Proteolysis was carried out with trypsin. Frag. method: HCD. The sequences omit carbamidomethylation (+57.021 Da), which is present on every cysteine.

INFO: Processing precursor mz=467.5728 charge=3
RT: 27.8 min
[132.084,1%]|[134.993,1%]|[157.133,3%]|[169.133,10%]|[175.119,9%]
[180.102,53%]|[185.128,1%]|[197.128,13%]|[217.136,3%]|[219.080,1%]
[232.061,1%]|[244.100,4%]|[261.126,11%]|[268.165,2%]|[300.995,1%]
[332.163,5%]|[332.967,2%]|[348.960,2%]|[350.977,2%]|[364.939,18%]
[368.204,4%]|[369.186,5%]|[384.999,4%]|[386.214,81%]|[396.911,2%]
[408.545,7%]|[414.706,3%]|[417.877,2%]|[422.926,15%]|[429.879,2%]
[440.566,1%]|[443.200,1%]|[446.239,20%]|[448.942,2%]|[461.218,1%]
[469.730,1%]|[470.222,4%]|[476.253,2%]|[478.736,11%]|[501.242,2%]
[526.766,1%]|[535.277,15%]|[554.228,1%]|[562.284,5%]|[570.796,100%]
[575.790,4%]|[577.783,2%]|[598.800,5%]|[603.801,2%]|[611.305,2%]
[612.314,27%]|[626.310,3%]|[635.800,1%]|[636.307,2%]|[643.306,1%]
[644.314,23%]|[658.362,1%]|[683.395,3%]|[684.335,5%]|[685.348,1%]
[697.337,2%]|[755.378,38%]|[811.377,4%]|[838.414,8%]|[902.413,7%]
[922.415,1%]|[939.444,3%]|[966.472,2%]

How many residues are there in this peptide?
Peptide length = 12 residues.

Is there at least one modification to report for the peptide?
The answer is yes: oxidation on M2.

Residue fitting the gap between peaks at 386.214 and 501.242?
A residue mass of 115.027, that of aspartate (D), matches the observed gap of 115.028.

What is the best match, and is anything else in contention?
LM[Oxidation]AIQNGRDPNR
Match probability: 99%

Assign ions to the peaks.
y10++ 570.80
y3 386.21
y11-CH4SO++ 612.31
y11++ 644.31
precursor-CH4SO+++ 446.24
y9++ 535.28
b2-CH4SO 197.13
y8++ 478.74
b2 261.13
y1 175.12
b3 332.16
y3-NH3 369.19
y10-NH3++ 562.28
y3-H2O 368.20
y8-NH3++ 470.22
y7-NH3 811.38
internal AI-CO 157.13
y7++ 414.71
y8-NH3 939.44
b3-CH4SO 268.17
y11+++ 429.88
y4 501.24
y6-NH3 697.34
y11-NH3++ 13C 636.31
y8-H2O++ 469.73
y11-NH3++ 635.80
internal M[Oxidation]A 219.08
internal AI 185.13
internal NGRD 443.20
y9-NH3++ 526.77